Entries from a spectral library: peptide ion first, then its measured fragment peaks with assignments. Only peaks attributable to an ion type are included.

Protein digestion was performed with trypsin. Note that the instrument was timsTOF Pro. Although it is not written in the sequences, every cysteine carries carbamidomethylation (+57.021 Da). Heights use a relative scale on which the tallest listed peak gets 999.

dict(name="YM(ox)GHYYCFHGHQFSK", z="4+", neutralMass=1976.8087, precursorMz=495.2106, peakList={234.145: (330, "y2"), 323.145: (518, "int. GHQ"), 342.125: (173, "int. M(ox)GH"), 358.150: (302, "int. GHY"), 413.196: (467, "int. HQF"), 441.186: (391, "b4-CH4SO"), 477.190: (455, "a4"), 479.211: (191, "precursor-CH4SO⁴⁺"), 492.248: (338, "y4-NH3"), 505.189: (430, "b4"), 509.281: (235, "y4"), 604.254: (188, "b5-CH4SO"), 608.229: (309, "int. YCFH"), 624.224: (147, "int. HYYC"), 646.331: (423, "y5"), 647.278: (220, "y10-NH3²⁺"), 650.234: (143, "b5-H2O"), 703.352: (999, "y6"), 737.321: (185, "y11²⁺"), 840.407: (786, "y7"), 987.483: (377, "y8"), 1310.559: (410, "y10"), 1610.695: (322, "y12")})
Conf.: secure

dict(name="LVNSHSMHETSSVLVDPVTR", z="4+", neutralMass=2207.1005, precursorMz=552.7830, peakList={259.143: (70, "y2-NH3"), 276.164: (38, "y2"), 358.214: (33, "y3-NH3"), 375.236: (119, "y3"), 455.259: (131, "y4-NH3"), 472.287: (999, "y4"), 518.246: (42, "b9²⁺"), 560.250: (96, "b10-NH3²⁺"), 587.312: (267, "y5"), 612.283: (30, "b11²⁺"), 655.792: (113, "b12²⁺"), 686.382: (227, "y6"), 799.462: (40, "y7"), 906.430: (40, "b8"), 1008.480: (31, "b19-H2O²⁺"), 1035.462: (215, "b9"), 1136.507: (227, "b10"), 1205.538: (204, "b11-H2O"), 1292.569: (484, "b12-H2O"), 1391.638: (124, "b13-H2O")})
Conf.: secure